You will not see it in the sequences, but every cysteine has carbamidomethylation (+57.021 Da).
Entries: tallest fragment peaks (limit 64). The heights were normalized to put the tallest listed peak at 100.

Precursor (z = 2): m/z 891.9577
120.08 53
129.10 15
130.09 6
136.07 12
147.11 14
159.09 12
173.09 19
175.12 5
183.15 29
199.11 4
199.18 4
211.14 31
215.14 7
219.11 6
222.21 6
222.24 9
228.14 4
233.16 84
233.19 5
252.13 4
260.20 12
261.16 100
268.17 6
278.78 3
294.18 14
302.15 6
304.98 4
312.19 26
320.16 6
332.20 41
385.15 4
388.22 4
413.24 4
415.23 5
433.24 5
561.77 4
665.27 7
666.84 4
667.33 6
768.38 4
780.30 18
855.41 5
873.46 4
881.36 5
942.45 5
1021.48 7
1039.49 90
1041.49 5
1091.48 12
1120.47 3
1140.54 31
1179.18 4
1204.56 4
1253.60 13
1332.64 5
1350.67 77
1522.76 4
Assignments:
m/z 120.08: Imm-F
m/z 129.10: y1-18
m/z 130.09: y1-17
m/z 136.07: Imm-Y
m/z 147.11: y1
m/z 173.09: internal AT
m/z 183.15: internal PL-28
m/z 199.11: internal TP
m/z 211.14: internal PL
m/z 215.14: internal LT
m/z 219.11: internal FA
m/z 233.16: a2
m/z 260.20: y2
m/z 261.16: b2
m/z 294.18: internal TPL-18
m/z 302.15: internal FAT-18
m/z 312.19: internal TPL
m/z 320.16: internal FAT
m/z 332.20: b3
m/z 413.24: internal TPLT
m/z 415.23: b4-18
m/z 433.24: b4
m/z 561.77: y10-18^2
m/z 665.27: internal PSSTYE
m/z 666.84: y12-18^2
m/z 667.33: y5
m/z 768.38: y6
m/z 855.41: y7
m/z 1021.48: y9-18
m/z 1039.49: y9
m/z 1140.54: y10
m/z 1350.67: y12
m/z 1522.76: y14
Candidate sequences:
1. LFATPLTPSSTYEDLK - 99%
Mods: none; Theoretical neutral mass: 1781.9087 Da; Precursor error: -4.4 ppm; Bond coverage: 10 of 15; Protein's organism: Mus musculus

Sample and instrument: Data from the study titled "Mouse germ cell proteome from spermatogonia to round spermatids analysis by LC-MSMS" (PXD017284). Biological source: Mus musculus. The sample was digested using trypsin. The spectra come from Q Exactive HF, and fragmentation was by HCD.